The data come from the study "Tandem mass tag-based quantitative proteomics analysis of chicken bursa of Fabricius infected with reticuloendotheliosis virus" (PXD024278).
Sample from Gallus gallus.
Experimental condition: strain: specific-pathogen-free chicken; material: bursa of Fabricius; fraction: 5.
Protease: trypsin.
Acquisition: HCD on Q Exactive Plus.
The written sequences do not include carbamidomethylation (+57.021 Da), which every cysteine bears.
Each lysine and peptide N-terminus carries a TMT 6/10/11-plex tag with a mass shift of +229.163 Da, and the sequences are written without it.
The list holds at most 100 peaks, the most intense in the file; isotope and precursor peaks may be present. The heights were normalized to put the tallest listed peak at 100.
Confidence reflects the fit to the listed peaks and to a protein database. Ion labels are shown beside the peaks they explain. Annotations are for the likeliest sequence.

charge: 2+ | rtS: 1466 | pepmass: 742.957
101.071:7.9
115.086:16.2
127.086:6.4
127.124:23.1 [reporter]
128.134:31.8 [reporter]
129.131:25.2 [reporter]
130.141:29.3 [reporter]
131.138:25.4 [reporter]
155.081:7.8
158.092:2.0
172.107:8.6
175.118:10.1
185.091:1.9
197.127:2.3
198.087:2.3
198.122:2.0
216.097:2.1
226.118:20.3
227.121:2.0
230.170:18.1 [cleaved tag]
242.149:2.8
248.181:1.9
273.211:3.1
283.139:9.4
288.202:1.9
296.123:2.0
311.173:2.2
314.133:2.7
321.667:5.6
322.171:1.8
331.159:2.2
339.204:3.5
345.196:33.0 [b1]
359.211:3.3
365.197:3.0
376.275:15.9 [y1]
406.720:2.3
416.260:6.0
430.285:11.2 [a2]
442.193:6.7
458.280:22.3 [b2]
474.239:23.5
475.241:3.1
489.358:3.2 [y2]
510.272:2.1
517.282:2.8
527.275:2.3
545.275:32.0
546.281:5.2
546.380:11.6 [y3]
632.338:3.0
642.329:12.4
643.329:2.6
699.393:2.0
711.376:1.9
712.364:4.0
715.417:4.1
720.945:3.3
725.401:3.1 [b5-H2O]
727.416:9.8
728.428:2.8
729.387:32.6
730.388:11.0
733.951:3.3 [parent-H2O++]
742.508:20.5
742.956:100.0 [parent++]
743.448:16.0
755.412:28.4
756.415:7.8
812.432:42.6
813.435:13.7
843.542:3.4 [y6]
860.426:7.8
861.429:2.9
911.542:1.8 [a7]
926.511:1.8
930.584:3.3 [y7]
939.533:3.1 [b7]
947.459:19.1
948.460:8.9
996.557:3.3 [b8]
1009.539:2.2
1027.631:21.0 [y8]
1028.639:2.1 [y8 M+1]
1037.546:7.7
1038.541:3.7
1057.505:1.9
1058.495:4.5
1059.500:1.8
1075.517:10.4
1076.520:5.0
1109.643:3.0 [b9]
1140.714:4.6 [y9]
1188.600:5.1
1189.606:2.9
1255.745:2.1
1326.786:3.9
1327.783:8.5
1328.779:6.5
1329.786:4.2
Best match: DLPSTPVGIK
Match probability: 99%
Modifications: only the fixed ones | Matched intensity: 42% | Bonds covered: 7 of 9 | From protein: Chromatin assembly factor 1 subunit B (CHAF1B, Q5R1S9) | Position in protein: 446-455 | Protein's organism: Gallus gallus | Order not shown by the fragments: T5-V7
Further peaks fit a co-eluting peptide: EDAPLGPQLQSMPSEQIR, charge 3, m/z 742.39; its peaks: y1 175.118, y2 288.202, y3 416.260, b2 474.239, b3 545.275, y5 632.338, b4 642.329, y6 729.387, b5 755.412, b6 812.432, y7 860.426, y8 947.459, b8 1037.546, y9 1075.517, y10 1188.600